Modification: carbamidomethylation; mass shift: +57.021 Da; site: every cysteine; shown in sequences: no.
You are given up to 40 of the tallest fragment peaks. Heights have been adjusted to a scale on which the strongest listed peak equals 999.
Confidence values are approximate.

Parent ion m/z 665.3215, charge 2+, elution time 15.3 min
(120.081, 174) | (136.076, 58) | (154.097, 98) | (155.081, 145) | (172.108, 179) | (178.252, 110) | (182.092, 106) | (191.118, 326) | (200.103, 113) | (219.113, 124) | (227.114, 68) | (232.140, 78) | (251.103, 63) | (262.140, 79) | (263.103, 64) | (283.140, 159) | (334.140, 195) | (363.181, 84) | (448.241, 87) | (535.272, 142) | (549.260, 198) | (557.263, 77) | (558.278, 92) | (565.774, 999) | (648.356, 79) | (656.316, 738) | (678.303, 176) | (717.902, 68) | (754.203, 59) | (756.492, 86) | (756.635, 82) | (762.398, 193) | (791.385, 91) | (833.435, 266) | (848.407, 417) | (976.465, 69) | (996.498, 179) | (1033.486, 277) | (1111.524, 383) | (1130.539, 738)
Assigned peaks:
* 262.140 = y2 +DK
* 448.241 = y4 +SV
* 535.272 = y5 +S
* 648.356 = y6 +L
* 762.398 = y7 +N
* 833.435 = y8 +A
* 996.498 = y9 +Y
* 1111.524 = y10 +D
* 219.113 = b2 +AF
* 334.140 = b3 +D
* 191.118 = a2
* 656.316 = prec-H2O^2
* 120.081 = immonium F
* 136.076 = immonium Y
Call: AFDYANLSSVDK
Chance of being right: 0.99
Elemental formula: C59H88N14O21
Calculated monoisotopic mass: 1328.6248 Da
Precursor error: +2.7 ppm
Backbone bonds with an ion: 8 of 11
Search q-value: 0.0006

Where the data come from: Organism: Homo sapiens. Conditions of this sample: material: blood plasma IgG; clinical group: healthy control. enzyme=trypsin. Instrument: Orbitrap Fusion Lumos, HCD.